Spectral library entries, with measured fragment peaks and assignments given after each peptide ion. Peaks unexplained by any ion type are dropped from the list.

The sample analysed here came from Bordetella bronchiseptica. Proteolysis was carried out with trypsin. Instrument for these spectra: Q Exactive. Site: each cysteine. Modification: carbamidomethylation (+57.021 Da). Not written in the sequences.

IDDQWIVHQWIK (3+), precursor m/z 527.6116
101.071 828 imm. Q
110.072 636 imm. H
129.102 333 y1-H2O
130.086 612 y1-NH3
147.113 648 y1
159.091 999 imm. W
201.123 392 a2
229.117 215 b2
260.197 205 y2
350.217 128 IVH internal
359.119 659 DDQ internal
365.193 327 VHQ internal
428.228 83 QWI internal
430.170 102 DQW internal
446.276 237 y3
452.202 151 HQW internal
478.275 150 IVHQ internal
536.296 66 WIVH internal
545.198 250 DDQW internal
551.272 166 VHQW internal
556.323 105 y4-H2O
557.310 189 y4-NH3
565.288 147 HQWI internal
574.338 219 y4
711.392 352 y5
810.464 380 y6
923.551 305 y7
1109.627 125 y8
Probability correct: 0.99

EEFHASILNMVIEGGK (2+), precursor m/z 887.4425
102.055 145 a1
104.053 224 imm. M
110.072 999 imm. H
120.081 491 imm. F
129.102 458 y1-H2O
130.087 191 y1-NH3
147.113 250 y1
204.134 138 y2
231.097 119 a2
244.092 131 EGG internal
259.091 144 b2
261.156 502 y3
372.189 199 y4-H2O
390.200 331 y4
503.283 252 y5
525.206 124 b4-H2O
543.217 161 b4
602.349 109 y6
614.255 161 b5
683.280 103 b6-H2O
701.282 135 b6
960.519 118 y9
1041.496 131 b9
1160.621 189 y11
1231.672 180 y12
Probability correct: 0.99

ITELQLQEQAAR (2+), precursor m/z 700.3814
101.072 244 imm. Q
102.056 170 imm. E
112.087 48 imm. R-NH3
158.093 59 y1-NH3
175.119 365 y1
187.144 410 a2
197.129 999 b2-H2O
203.103 152 TE-CO internal
213.087 124 TE-H2O internal
214.156 50 LQ-CO internal
215.139 490 b2
225.123 155 EL-H2O internal
229.129 46 y2-NH3
231.098 349 TE internal
242.150 312 LQ internal
243.133 66 EL internal
246.156 148 y2
258.108 61 QE internal
317.193 173 y3
326.171 766 b3-H2O
344.182 420 b3
353.181 200 ELQ-H2O internal
371.193 97 ELQ internal
428.226 46 y4-NH3
429.270 50 a4
439.255 48 b4-H2O
445.252 270 y4
457.264 111 b4
472.241 111 TELQ internal
574.296 373 y5
585.325 65 b5
684.340 57 y6-H2O
685.330 95 y6-NH3
702.354 697 y6
798.409 64 y7-NH3
815.438 996 y7
925.492 84 y8-H2O
926.470 228 y8-NH3
943.496 732 y8
1056.581 422 y9
1168.606 66 y10-NH3
1185.624 351 y10
1286.670 114 y11
Probability correct: 0.99

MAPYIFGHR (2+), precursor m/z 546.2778
104.053 280 imm. M
110.072 196 imm. H
120.081 261 imm. F
136.076 378 imm. Y
141.103 88 AP-CO internal
158.092 112 y1-NH3
169.097 63 AP internal
175.090 432 a2
175.119 517 y1
195.088 70 GH internal
203.084 112 b2
233.129 999 PY-CO internal
261.124 700 PY internal
295.151 47 y2-NH3
342.154 63 FGH internal
352.173 98 y3-NH3
369.200 236 y3
374.205 91 PYI internal
445.241 62 y7++
499.244 55 y4-NH3
516.269 739 y4
629.356 724 y5
792.416 574 y6
889.466 416 y7
960.487 59 y8
Probability correct: 0.99

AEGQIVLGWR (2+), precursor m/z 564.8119
101.072 212 imm. Q
102.056 506 imm. E
112.087 65 imm. R-NH3
158.093 165 y1-NH3
159.092 117 imm. W
173.092 999 a2
175.119 602 y1
185.165 443 IV-CO internal
186.088 561 GQ internal
201.087 844 b2
213.159 294 IV internal
240.097 80 b3-H2O
244.109 102 GW internal
258.109 141 b3
297.119 191 EGQ-H2O internal
299.171 137 GQI internal
315.130 132 EGQ internal
344.171 63 y2-NH3
386.168 154 b4
401.193 131 y3-NH3
418.220 479 y3
514.278 81 y4-NH3
531.303 671 y4
630.373 865 y5
743.458 765 y6
871.517 110 y7
911.509 90 y8-NH3
928.539 490 y8
Probability correct: 0.99

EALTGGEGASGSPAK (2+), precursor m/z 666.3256
102.056 189 a1
129.103 180 y1-H2O
130.086 66 y1-NH3
131.082 38 TG-CO internal
141.066 40 TG-H2O internal
141.102 47 PA-CO internal
147.113 209 y1
159.077 120 TG internal
169.096 46 PA internal
173.092 487 a2
183.077 276 b2-H2O
187.072 71 GE internal
187.145 161 LT-CO internal
197.129 49 LT-H2O internal
200.141 35 y2-H2O
201.087 999 b2
215.139 242 LT internal
216.098 90 TGG internal
218.150 110 y2
244.093 83 GGE internal
286.176 38 a3
296.160 109 b3-H2O
297.192 58 y3-H2O
314.171 176 b3
315.203 576 y3
345.139 52 TGGE internal
397.208 213 b4-H2O
402.236 120 y4
415.219 46 b4
459.257 148 y5
500.743 44 y12-H2O++
511.250 44 b6-H2O
546.288 266 y6
617.324 86 y7
674.348 454 y8
803.390 107 y9
842.402 43 y10-H2O
860.412 300 y10
899.428 51 y11-H2O
917.431 853 y11
1000.472 64 y12-H2O
1018.483 594 y12
1131.560 48 y13
1132.572 50 y13 isotope
Probability correct: 0.99